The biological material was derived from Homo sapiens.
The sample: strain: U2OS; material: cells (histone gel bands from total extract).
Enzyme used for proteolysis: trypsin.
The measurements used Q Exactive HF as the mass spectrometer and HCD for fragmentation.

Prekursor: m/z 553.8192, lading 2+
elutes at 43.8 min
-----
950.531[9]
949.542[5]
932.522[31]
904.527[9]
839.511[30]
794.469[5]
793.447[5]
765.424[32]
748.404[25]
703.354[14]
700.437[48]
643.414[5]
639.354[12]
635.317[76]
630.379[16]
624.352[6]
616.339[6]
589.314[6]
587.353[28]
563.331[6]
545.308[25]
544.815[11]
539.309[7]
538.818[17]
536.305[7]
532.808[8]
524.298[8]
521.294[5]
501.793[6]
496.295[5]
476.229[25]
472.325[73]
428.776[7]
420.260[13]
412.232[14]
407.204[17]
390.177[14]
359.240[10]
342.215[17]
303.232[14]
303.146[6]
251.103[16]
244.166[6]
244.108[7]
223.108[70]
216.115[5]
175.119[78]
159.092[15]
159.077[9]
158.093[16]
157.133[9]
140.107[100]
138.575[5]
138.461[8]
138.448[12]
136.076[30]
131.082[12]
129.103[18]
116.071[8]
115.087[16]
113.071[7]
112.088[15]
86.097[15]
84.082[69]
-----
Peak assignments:
| m/z | ion |
|---|---|
| 86.097 | immonium L/I |
| 112.088 | immonium R-NH3 |
| 136.076 | immonium Y |
| 158.093 | y1-NH3 |
| 175.119 | y1 |
| 223.108 | a2 |
| 251.103 | b2 |
| 342.215 | y2-NH3 |
| 359.240 | y2 |
| 390.177 | b3-NH3 |
| 407.204 | b3 |
| 420.260 | y6-NH3++ |
| 428.776 | y6++ |
| 472.325 | y3 |
| 501.793 | y7-NH3++ |
| 544.815 | parent-H2O++ |
| 545.308 | parent-NH3++ |
| 587.353 | y4 |
| 635.317 | b5 |
| 700.437 | y5 |
| 748.404 | b6 |
| 839.511 | y6-NH3 |
| 904.527 | a7 |
| 932.522 | b7 |
Proposed peptide: SYRLDIK(prop)R (high)
Chemical formula: C49H83N15O14
Bonds covered: 6 of 7
Source protein: Histone acetyltransferase type B catalytic subunit (HAT1, O14929)
Neutral mass: 1105.624 Da
Order not shown by the fragments: S1-Y2